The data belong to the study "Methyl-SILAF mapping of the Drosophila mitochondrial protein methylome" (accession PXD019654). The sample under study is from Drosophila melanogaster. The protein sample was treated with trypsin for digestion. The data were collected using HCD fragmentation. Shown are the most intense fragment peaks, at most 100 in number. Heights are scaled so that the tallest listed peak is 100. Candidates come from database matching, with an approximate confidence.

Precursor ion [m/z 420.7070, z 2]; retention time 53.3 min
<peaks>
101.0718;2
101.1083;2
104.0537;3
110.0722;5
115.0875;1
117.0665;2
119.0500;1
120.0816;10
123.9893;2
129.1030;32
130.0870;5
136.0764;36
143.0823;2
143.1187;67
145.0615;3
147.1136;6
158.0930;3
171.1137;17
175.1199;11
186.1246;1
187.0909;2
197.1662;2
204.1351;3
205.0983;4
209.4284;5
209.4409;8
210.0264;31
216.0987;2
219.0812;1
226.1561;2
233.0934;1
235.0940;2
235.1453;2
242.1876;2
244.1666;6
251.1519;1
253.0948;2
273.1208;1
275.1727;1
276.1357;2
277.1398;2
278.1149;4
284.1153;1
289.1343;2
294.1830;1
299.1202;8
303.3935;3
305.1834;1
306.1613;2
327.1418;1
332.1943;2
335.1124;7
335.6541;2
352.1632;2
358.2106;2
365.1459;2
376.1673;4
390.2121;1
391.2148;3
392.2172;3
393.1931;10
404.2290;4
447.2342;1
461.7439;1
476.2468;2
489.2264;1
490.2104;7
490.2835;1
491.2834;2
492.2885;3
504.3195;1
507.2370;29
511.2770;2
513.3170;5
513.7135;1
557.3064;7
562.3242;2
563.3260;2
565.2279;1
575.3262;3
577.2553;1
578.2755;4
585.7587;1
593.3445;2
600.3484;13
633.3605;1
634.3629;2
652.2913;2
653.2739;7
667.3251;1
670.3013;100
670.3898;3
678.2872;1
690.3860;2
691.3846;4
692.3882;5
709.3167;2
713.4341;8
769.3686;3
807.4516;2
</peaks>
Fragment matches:
y1 +R	175.1199
y2 +M	306.1613
y3 +S	393.1931
y4 +N	507.2370
y5 +Y	670.3013
y5 2+	335.6541
y6 +V	769.3686
b2 +AV	171.1137
y1-NH3	158.0930
y2-NH3	289.1343
y3-NH3	376.1673
y4-H2O	489.2264
y4-NH3	490.2104
y5-H2O	652.2913
y5-NH3	653.2739
y5-NH3 2+	327.1418
a2	143.1187
internal SM	219.0812
internal YN	278.1149
internal YNS	365.1459
Imm-M	104.0537
Imm-Y	136.0764
ID: AVYNSMR - confident
Modified residues: none
Calculated mass: 839.3960 Da
Share of listed intensity explained: 53%